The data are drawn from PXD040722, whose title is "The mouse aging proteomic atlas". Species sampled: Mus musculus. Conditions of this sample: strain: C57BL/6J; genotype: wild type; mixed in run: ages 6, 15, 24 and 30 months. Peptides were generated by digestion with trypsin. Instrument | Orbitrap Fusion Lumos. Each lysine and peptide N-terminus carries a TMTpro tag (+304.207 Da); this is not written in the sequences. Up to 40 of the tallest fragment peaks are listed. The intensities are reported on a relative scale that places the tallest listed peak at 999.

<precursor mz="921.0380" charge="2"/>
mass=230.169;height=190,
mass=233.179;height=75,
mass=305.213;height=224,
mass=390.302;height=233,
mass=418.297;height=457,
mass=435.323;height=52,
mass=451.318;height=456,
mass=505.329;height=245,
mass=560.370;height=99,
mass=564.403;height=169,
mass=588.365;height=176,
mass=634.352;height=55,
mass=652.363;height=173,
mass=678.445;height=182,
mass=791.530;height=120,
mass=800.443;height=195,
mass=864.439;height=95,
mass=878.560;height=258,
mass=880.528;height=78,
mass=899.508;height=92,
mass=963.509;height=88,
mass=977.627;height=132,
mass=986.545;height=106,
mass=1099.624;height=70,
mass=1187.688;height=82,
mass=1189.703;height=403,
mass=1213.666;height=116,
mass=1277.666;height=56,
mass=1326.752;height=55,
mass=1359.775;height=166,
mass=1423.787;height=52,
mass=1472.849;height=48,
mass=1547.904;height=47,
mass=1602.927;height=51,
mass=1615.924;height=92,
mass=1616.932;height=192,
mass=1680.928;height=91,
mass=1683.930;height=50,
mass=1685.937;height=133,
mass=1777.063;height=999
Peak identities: 451.318 (y1 +K), 564.403 (y2 +L), 678.445 (y3 +N), 791.530 (y4 +L), 878.560 (y5 +S), 977.627 (y6 +V), 1189.703 (y8 +PD), 418.297 (b1 +I), 505.329 (b2 +S), 652.363 (b3 +M(ox)), 864.439 (b5 +PD), 963.509 (b6 +V), 1277.666 (b9 +SLN), 1359.775 (y10-64), 588.365 (b3-64), 634.352 (b3-18), 800.443 (b5-64), 899.508 (b6-64), 986.545 (b7-64), 1099.624 (b8-64), 1213.666 (b9-64), 1326.752 (b10-64), 390.302 (a1), 305.213 (intact tag)
Peptide: ISM(ox)PDVSLNLK
Est. probability: 99%
Close rivals: -
PTMs: oxidation on M3
Chemical formula: C69[13C]14H143N15[15N]4O24S
Explained intensity: 65%
Protein's organism: Mus musculus
Precursor neutral mass: 1840.061 Da
Order not shown by the fragments: P4-D5